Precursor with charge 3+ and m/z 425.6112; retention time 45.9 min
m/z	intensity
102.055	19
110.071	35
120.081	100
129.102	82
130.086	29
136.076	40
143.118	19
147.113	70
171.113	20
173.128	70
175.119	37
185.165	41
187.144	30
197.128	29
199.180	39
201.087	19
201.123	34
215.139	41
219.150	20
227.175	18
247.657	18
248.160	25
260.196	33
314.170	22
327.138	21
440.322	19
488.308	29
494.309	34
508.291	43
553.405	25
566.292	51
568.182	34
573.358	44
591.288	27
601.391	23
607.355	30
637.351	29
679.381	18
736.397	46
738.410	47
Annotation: 147.113 is y1 +K, 260.196 is y2 +I, 494.309 is y4 +PH, 247.657 is y4^2+, 440.322 is b4, 553.405 is b5 +I, 129.102 is y1-H2O, 130.086 is y1-NH3, 110.071 is immonium H
Candidate peptides: {"KLVVIIDPHIK": "99%"}
Modifications: none
Theoretical neutral mass: 1273.8122 Da
Mass error: -0.3 ppm
Bonds covered: 5 of 10
Order not fixed by the main ion series: K1-V4, I6-D7, P8-H9

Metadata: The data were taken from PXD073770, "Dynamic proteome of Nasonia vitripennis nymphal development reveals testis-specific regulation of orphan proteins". The analysed material came from Nasonia vitripennis. Proteolytic enzyme: trypsin. The instrument was Q Exactive HF.